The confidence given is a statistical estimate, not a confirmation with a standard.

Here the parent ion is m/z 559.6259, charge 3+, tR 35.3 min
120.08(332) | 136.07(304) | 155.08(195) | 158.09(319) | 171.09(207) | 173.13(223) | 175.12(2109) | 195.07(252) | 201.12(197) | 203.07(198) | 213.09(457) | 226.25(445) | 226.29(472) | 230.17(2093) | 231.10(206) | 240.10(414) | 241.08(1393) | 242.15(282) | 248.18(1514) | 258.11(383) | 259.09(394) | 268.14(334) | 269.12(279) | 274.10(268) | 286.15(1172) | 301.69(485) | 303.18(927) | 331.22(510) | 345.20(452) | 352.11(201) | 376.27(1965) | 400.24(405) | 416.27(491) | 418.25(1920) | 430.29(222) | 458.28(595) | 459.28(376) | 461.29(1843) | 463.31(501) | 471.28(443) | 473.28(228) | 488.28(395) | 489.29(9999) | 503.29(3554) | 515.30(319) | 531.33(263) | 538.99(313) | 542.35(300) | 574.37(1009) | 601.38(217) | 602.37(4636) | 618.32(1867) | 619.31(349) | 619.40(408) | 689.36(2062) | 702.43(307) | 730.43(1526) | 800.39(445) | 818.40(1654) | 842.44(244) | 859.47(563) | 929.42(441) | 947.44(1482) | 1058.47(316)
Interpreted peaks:
175.12 y1
303.18 y2
503.29 y4
618.32 y5
689.36 y6
818.40 y7
947.44 y8
331.22 b1
418.25 b2
489.29 b3
602.37 b4
730.43 b5
859.47 b6
158.09 y1-NH3
286.15 y2-NH3
800.39 y7-H2O
1058.47 y9-NH3
400.24 b2-H2O
471.28 b3-H2O
842.44 b6-NH3
461.29 a3
574.37 a4
702.43 a5
173.13 int. SI-CO
201.12 int. SI
203.07 int. DS
231.10 int. EE-CO
240.10 int. QE-H2O
241.08 int. EE-H2O
242.15 int. LQ
258.11 int. QE
259.09 int. EE
274.10 int. ADS
230.17 cleaved tag
Best match: [TMT6plex]-TSALQEEADSIQR - 99%
Molecular formula: C66[13C]4H118N19[15N]O27 | Precursor mass error: -1.3 ppm | Explained intensity: 77% | Backbone bonds with an ion: 11 of 12 | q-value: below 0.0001 | Source protein: Nesprin-2 (SYNE2, Q8WXH0) | Protein positions: 2952-2964 | Order not fixed by the main ion series: S10-I11

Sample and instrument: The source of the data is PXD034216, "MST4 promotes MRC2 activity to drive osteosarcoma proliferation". The sample comes from Homo sapiens. Recorded for this sample: strain: SaOS-2; material: osteosarcoma cells; tmt mix: MST4 overexpression and empty vector control, three replicates each. Enzymatic digestion was performed using trypsin. MS2 spectra: HCD, acquired on Orbitrap Fusion.